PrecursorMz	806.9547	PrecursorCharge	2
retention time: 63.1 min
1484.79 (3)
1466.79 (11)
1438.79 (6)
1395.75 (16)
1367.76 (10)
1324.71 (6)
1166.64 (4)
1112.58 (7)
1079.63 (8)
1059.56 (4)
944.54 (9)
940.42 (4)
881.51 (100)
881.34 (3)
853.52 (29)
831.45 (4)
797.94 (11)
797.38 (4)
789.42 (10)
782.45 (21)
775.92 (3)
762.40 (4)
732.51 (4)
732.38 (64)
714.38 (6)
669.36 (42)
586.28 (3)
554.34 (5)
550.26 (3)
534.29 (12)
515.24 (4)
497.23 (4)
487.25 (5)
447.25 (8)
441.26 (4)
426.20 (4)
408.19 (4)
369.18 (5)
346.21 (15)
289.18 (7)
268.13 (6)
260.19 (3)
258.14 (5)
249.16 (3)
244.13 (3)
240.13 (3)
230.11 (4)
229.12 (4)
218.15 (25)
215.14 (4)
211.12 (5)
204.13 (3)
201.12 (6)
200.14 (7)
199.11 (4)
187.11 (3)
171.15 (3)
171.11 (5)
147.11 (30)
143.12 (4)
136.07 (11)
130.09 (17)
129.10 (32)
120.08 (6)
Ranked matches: {"ARAAAIN(deam)LVPTSTGAAK": "favoured, 70%", "ARAAALN(deam)IVPTSTGAAK": "outside chance, 25%"}
The sequence fits with Ile and with Leu.
Annotated peaks for the first candidate:
  129.10 y1-H2O
  130.09 y1-NH3
  147.11 y1
  171.11 internal PT-CO
  199.11 internal PT
  200.14 y2-H2O
  201.12 y2-NH3
  211.12 b2-NH3
  218.15 y2
  229.12 internal IN(deam)
  230.11 internal TGA
  289.18 y3
  346.21 y4
  441.26 b5
  447.25 y5
  515.24 internal PTSTGA
  534.29 y6
  554.34 b6
  669.36 b7
  714.38 y8-H2O
  732.38 y8
  782.45 b8
  797.94 precursor-H2O++
  831.45 y9
  853.52 a9
  881.51 b9
  944.54 y10
  1059.56 y11
  1166.64 b12
  1324.71 b14
  1367.76 y15-H2O
  1395.75 b15
  1438.79 a16
  1466.79 b16

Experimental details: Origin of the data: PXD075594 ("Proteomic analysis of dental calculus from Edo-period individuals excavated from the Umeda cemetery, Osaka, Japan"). The sample was digested using trypsin. The mass spectrometer used was Q Exactive Plus, with HCD as the fragmentation method.